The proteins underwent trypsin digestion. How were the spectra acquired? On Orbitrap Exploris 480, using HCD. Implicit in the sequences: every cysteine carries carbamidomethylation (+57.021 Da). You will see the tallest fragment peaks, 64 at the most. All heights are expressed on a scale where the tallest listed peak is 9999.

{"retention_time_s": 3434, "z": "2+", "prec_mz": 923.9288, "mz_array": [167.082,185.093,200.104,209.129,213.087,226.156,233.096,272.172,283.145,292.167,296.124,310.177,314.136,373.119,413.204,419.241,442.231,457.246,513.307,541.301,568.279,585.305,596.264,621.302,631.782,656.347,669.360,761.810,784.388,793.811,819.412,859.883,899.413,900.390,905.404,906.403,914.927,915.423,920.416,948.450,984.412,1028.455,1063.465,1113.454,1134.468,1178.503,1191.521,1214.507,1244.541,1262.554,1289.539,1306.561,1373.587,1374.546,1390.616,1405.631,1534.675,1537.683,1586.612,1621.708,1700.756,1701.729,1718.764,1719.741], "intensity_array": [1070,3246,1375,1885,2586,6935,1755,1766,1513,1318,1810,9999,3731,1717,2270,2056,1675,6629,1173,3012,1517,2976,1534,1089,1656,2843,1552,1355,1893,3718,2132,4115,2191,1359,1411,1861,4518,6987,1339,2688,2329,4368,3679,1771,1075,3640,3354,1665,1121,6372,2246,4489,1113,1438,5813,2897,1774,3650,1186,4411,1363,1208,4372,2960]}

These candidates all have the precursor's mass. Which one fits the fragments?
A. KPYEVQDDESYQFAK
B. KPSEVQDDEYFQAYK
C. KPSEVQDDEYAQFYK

C, which is KPSEVQDDEYAQFYK. Matched b and y ions: 8 for A, 23 for B and 27 for C.

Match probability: 0.99
Identified fragments:
PS-H2O internal	167.082
PS internal	185.093
AQ internal	200.104
b(2)-NH3	209.129
b(2)	226.156
y(2)-H2O	292.167
PSE-H2O internal	296.124
y(2)	310.177
PSE internal	314.136
PSEV internal	413.204
b(4)	442.231
y(3)	457.246
a(5)	513.307
b(5)	541.301
y(4)-NH3	568.279
y(4)	585.305
b(10)++	596.264
b(11)++	631.782
y(5)	656.347
b(6)	669.360
b(7)	784.388
y(6)	819.412
y(14)++	859.883
b(8)	899.413
parent-H2O++	914.927
parent-NH3++	915.423
y(7)	948.450
b(9)	1028.455
y(9)	1178.503
b(10)	1191.521
b(11)-H2O	1244.541
b(11)	1262.554
y(10)-NH3	1289.539
y(10)	1306.561
b(12)-NH3	1373.587
b(12)	1390.616
y(11)	1405.631
y(12)	1534.675
b(13)	1537.683
y(13)	1621.708
b(14)	1700.756
y(14)-NH3	1701.729
y(14)	1718.764
Further peaks fit a co-eluting peptide: EMPDCTESEM(ox)SDFPR (2+), giving y(2) 272.172, y(3) 419.241, y(5) 621.302, y(8) 984.412, y(9) 1113.454, y(10) 1214.507, y(13) 1586.612